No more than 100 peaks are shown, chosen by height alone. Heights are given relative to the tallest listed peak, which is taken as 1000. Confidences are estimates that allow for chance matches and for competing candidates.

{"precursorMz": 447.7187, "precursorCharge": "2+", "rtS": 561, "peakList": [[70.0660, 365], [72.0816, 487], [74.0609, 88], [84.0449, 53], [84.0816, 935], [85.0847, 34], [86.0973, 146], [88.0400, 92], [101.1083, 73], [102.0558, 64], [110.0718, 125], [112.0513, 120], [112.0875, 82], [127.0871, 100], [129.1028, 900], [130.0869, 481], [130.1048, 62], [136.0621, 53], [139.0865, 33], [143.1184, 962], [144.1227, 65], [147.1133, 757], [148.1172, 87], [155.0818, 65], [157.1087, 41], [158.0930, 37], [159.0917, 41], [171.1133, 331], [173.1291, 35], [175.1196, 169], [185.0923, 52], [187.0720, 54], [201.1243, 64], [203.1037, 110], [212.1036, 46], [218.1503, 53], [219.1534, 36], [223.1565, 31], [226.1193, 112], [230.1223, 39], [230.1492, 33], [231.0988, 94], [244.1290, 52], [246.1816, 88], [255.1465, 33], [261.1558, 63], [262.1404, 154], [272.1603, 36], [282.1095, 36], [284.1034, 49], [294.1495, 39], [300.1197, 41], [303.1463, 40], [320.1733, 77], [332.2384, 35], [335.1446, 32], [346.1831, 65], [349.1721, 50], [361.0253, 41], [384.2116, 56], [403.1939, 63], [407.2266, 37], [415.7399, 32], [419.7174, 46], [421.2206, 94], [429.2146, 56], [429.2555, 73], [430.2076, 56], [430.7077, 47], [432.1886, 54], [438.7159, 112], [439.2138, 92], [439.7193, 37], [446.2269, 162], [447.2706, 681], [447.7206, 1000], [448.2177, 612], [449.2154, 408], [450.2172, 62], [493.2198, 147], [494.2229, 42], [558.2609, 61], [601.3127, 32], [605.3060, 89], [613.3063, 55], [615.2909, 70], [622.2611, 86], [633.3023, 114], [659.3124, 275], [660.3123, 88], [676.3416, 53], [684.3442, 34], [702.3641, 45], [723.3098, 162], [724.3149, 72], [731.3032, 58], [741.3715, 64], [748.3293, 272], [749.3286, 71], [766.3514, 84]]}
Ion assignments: 147.1133 y1, 262.1404 y2, 349.1721 y3, 320.1733 b2, 633.3023 b5, 748.3293 b6, 129.1028 y1-H2O, 130.0869 y1-NH3, 244.1290 y2-H2O, 303.1463 b2-NH3, 432.1886 b3-NH3, 615.2909 b5-H2O, 731.3032 b6-NH3, 421.2206 a3, 605.3060 a5, 438.7159 p-H2O++, 447.7206 p++, 282.1095 int PSD-H2O, 300.1197 int PSD, 70.0660 imm P, 84.0449 imm E-H2O, 84.0816 imm K-NH3, 88.0400 imm D, 101.1083 imm K, 102.0558 imm E, 112.0875 imm R-NH3, 85.0847 imm K-NH3 iso1, 130.1048 y1-H2O iso1, 148.1172 y1 iso1, 439.2138 p-H2O++ iso1, 439.7193 p-H2O++ iso2, 448.2177 p++ iso1, 749.3286 b6 iso1
Putative IDs:
- RYEPSDK (confidence 95%)
Mods: none; Elemental formula: C38H59N11O14; Bond coverage: 4 of 6; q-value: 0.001; Protein match: Zinc finger CCCH domain-containing protein 18 (ZC3H18, Q86VM9); Species: Homo sapiens; Measured neutral mass: 893.423 Da

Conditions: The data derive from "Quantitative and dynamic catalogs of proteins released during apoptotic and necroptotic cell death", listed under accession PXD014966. Biological source: Homo sapiens. Sample conditions: time: 7 h; method: label-free. Enzymatic digestion was performed using trypsin. Frag. method: HCD.